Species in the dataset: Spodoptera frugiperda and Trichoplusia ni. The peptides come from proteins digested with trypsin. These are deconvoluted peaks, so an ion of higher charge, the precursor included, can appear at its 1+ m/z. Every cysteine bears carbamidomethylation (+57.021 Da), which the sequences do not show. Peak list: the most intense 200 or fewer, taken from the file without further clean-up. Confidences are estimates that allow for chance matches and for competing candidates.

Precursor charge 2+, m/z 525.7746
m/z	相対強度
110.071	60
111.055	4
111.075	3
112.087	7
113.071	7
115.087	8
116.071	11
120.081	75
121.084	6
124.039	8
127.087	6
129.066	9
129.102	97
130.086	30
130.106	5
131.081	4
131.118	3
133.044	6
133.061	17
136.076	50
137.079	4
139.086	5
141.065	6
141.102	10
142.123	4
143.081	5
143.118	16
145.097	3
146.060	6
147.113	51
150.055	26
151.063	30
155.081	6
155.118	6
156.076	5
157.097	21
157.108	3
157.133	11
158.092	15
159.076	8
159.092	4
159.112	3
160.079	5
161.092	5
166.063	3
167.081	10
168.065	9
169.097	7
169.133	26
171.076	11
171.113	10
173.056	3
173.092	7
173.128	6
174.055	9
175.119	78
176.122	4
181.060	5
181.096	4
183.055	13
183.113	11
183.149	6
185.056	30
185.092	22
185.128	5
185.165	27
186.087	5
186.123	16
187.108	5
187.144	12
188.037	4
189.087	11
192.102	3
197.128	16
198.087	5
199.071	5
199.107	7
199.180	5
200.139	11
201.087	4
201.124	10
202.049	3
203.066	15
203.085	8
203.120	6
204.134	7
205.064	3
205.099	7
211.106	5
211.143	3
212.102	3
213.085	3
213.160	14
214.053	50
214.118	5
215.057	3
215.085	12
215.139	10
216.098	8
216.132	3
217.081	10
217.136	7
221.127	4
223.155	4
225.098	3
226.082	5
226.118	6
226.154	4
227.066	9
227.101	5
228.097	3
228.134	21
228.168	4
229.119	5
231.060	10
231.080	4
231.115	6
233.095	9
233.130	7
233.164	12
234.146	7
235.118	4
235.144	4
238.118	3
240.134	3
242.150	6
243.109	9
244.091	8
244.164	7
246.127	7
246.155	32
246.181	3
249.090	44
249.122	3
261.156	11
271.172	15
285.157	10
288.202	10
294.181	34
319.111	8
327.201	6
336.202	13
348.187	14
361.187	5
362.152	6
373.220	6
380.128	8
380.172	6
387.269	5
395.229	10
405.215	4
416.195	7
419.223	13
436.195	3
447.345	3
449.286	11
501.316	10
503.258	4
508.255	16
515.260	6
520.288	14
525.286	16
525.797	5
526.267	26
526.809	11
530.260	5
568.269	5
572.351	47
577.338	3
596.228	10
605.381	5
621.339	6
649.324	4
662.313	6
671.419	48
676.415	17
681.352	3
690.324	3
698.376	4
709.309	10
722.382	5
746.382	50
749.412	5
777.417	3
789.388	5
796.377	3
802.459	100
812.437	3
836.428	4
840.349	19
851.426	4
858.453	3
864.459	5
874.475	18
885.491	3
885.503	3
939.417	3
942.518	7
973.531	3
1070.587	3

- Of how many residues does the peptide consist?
  A total of 9 residues.

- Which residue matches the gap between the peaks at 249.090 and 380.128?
  The gap equals 131.038 and corresponds to methionine (M), which has a residue mass of 131.040.

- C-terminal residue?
  Arginine, symbol R.

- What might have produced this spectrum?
  TM[+15.9949]MVANVLR [0.98]

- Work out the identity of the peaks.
  m/z 175.119: y1
m/z 288.202: y2
m/z 387.269: y3
m/z 501.316: y4
m/z 572.351: y5
m/z 671.419: y6
m/z 802.459: y7
m/z 249.090: b2
m/z 380.128: b3
m/z 157.108: y1-H2O
m/z 158.092: y1-NH3
m/z 885.491: y8-CH4SO
m/z 185.092: b2-CH4SO
m/z 231.080: b2-H2O
m/z 812.437: b8-CH4SO
m/z 285.157: int VAN
m/z 327.201: int NVL
m/z 416.195: int MVAN
m/z 112.087: immonium R-NH3
m/z 176.122: y1+i

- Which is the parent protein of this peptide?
  fumarate hydratase (LOC118267378, A0A9R0EIQ5, Spodoptera frugiperda), residues 399 to 407; number of other genes with the same peptide: 1.

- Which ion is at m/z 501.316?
  The ion y4 accounts for m/z 501.316: the last 4 residues (NVLR), charge 1+.

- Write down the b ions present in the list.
  b2 and b3.

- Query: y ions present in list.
  y1, y2, y3, y4, y5, y6 and y7.